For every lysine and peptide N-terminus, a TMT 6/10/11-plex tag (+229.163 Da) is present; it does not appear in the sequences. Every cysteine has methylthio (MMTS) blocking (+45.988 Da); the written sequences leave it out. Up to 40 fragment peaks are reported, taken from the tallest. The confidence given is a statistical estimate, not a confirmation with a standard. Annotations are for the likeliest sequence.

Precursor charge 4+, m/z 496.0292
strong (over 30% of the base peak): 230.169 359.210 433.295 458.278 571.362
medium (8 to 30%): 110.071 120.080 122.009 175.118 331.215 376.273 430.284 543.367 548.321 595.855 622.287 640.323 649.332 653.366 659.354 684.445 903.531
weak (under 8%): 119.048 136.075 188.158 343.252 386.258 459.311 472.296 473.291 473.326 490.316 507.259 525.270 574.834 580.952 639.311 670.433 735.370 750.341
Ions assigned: {"y1 +K": 376.27, "y2 +G": 433.30, "y3 +D": 548.32, "y6(2+) +KDQ": 574.83, "y7(2+) +C": 649.33, "b1 +E": 359.21, "b2 +V": 458.28, "b3 +I": 571.36, "b4 +L": 684.45, "b6(2+) +CK": 595.86, "b7(2+) +D": 653.37, "y4-NH3": 659.35, "y7-H2O(2+)": 640.32, "a1": 331.22, "a2": 430.28, "a3": 543.37, "internal KD": 473.29, "internal CK": 507.26, "internal CKD": 622.29, "internal LCKD": 735.37, "internal CKDQ": 750.34, "intact tag": 230.17}
Peptide call: EVILCKDQDGK - 99%
PTMs: only the fixed ones
Formula: C77[13C]12H152N17[15N]3O25S2
Intensity explained: 83%
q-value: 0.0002
Measured neutral mass: 1980.088 Da
Residues whose order the peaks leave open: none

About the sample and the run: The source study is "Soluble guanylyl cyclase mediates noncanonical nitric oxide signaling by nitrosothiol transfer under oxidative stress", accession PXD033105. Species listed for the study: Mus musculus and Rattus norvegicus. Cleaved with trypsin. The data come from Q Exactive HF.